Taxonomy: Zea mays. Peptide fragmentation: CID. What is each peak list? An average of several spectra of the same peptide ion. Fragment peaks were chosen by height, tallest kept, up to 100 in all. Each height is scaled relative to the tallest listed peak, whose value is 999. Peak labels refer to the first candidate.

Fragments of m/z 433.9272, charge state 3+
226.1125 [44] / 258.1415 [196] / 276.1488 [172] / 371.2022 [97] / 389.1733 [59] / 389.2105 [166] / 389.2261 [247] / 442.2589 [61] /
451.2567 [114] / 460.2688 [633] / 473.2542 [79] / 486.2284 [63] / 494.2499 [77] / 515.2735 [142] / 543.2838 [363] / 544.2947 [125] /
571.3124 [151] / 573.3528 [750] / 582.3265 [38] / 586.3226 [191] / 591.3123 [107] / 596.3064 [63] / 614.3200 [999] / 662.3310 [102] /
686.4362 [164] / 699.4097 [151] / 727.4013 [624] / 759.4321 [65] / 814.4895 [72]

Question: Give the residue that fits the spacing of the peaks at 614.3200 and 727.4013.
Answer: The gap is 113.0813, which matches leucine or isoleucine (L/I), residue mass 113.0841.

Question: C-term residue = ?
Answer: K (lysine).

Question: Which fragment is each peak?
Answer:
  276.1488 y2
  460.2688 y4
  573.3528 y5
  686.4362 y6
  814.4895 y8
  586.3226 y11(2+)
  389.2105 b3
  543.2838 b5
  614.3200 b6
  727.4013 b7
  258.1415 y2-H2O
  442.2589 y4-H2O
  371.2022 b3-H2O
  596.3064 b6-H2O
  699.4097 a7
  226.1125 int(PGA)
  389.1733 int(YPGA)
  486.2284 int(PYPGA)
  544.2947 b5+i

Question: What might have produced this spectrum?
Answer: KPYPGAILALEK
Reliability: firm

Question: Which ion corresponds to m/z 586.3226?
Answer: The peak at m/z 586.3226 comes from y11(2+), that is, the last 11 residues (PYPGAILALEK), charge 2+.

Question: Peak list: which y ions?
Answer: y2, y4, y5, y6, y8 and y11.